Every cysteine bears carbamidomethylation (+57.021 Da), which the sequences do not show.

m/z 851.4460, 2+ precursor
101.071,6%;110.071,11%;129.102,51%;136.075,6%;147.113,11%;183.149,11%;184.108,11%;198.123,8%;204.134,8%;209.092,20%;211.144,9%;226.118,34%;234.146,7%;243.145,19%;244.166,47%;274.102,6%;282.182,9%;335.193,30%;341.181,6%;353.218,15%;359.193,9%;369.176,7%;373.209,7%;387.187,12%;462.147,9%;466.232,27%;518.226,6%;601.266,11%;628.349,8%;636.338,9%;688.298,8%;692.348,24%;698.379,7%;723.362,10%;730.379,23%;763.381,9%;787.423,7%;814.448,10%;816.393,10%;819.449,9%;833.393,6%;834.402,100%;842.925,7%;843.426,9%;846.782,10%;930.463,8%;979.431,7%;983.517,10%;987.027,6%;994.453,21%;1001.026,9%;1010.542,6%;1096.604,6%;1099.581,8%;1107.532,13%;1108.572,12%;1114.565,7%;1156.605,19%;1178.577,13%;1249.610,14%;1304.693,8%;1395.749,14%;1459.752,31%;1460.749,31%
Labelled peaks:
y1-18: 129.10
y1: 147.11
y2: 204.13
b2-17: 226.12
b2: 243.15
internal-PIA: 282.18
internal-PIAA: 353.22
y6-64: 628.35
y6: 692.35
y14-64^2: 698.38
y14^2: 730.38
y7: 763.38
parent-64^2: 819.45
parent-17^2: 842.93
parent-17^2 isotope: 843.43
y9: 994.45
b10: 1010.54
y10: 1107.53
y11: 1178.58
y12: 1249.61
y14-64: 1395.75
y14: 1459.75
y14 isotope: 1460.75
Top candidate: NKPIAAICAAPMM[Oxidation]LGK, probability 0.55; NKPIAAICAAPM[Oxidation]MLGK, probability 0.45
The peaks do not settle the modification site.
Precursor neutral mass: 1700.877 Da

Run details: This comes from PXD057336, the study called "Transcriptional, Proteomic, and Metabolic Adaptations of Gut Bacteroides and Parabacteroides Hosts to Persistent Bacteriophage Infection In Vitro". Enzyme used for proteolysis: trypsin. Fragmentation: HCD; instrument: Orbitrap Exploris 480.